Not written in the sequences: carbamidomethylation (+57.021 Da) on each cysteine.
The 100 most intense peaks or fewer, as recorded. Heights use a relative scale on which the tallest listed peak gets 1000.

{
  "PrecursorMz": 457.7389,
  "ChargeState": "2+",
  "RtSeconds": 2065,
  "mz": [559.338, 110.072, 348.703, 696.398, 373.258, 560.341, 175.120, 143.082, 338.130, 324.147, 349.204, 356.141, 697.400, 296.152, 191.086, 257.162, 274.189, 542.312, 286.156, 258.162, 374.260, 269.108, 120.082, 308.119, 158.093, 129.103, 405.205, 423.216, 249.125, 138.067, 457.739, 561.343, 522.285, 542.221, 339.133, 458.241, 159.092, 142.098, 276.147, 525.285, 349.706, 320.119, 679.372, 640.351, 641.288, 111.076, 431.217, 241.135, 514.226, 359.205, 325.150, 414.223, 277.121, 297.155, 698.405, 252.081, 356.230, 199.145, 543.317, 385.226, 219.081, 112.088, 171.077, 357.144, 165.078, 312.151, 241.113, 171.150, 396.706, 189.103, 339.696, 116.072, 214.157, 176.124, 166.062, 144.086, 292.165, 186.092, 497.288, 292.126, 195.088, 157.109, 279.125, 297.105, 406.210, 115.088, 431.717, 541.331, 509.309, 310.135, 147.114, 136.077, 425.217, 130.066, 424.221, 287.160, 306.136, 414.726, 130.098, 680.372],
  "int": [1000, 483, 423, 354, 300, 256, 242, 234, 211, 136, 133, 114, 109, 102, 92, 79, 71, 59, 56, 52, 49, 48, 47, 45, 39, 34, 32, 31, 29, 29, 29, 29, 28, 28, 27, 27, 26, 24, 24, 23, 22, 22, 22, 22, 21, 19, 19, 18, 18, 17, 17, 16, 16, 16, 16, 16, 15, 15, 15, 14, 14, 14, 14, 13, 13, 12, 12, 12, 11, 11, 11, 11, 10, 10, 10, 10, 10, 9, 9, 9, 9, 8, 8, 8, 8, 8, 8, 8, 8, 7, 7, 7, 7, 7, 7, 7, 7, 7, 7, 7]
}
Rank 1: SMHWVVR
Confidence: 99%
Calculated mass: 913.4592 Da; Matched intensity: 85%; Protein: DnaJ homolog subfamily C member 12 (DNAJC12, Q9UKB3); Position in protein: 100-106; Species: Homo sapiens
Annotation: imm H (110.072) | imm H M+1 (111.076) | imm R-NH3 (112.088) | y_1-H2O (157.109) | y_1-NH3 (158.093) | imm W (159.092) | internal VV-CO (171.150) | y_1 (175.120) | y_1 M+1 (176.124) | a_2 (191.086) | internal VV (199.145) | b_2 (219.081) | internal MH-CO (241.113) | y_2-NH3 (257.162) | internal WV-CO (258.162) | internal MH (269.108) | y_2 (274.189) | internal WV (286.156) | internal WV M+1 (287.160) | internal HW-CO (296.152) | internal HW-CO M+1 (297.155) | internal HW (324.147) | internal HW M+1 (325.150) | b_3-H2O (338.130) | b_3-H2O M+1 (339.133) | y_5²⁺ (348.703) | y_5²⁺ M+1 (349.204) | y_5²⁺ M+2 (349.706) | b_3 (356.141) | y_3-NH3 (356.230) | b_3 M+1 (357.144) | y_3 (373.258) | y_3 M+1 (374.260) | internal WVV (385.226) | y_6²⁺ (414.223) | y_6²⁺ M+1 (414.726) | internal HWV (423.216) | internal HWV M+1 (424.221) | prec²⁺ (457.739) | prec²⁺ M+1 (458.241) | a_4 (514.226) | internal HWVV (522.285) | y_4-H2O (541.331) | b_4 (542.221) | y_4-NH3 (542.312) | y_4-NH3 M+1 (543.317) | y_4 (559.338) | y_4 M+1 (560.341) | y_4 M+2 (561.343) | b_5 (641.288) | y_5-NH3 (679.372) | y_5-NH3 M+1 (680.372) | y_5 (696.398) | y_5 M+1 (697.400) | y_5 M+2 (698.405)

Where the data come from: Sample: Homo sapiens. The peptide ions were fragmented by HCD.